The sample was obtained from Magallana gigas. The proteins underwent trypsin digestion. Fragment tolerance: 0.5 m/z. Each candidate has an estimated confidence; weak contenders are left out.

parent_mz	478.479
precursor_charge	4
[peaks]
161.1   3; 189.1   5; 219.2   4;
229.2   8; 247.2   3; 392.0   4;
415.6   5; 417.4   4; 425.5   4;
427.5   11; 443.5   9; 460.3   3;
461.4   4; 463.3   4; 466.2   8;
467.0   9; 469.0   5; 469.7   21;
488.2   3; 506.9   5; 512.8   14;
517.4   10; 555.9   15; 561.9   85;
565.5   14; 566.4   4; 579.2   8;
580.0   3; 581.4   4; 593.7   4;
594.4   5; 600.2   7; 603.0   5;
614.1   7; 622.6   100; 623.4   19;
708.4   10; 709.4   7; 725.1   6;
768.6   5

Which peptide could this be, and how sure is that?
LDFSGDDQTVHVAGGQHK [very strong]

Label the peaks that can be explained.
467.0  y9++
517.4  y10++
581.4  y11++
725.1  y14++
768.6  y15++
512.8  y15+++
561.9  y16+++
229.2  b2
463.3  b4
555.9  y16-H2O+++

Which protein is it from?
Uncharacterized protein (CGI_10028468, K1S2Y0), residues 70 to 87; the same sequence is also encoded elsewhere (other genes: 1).

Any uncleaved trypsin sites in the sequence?
Missed sites: 0.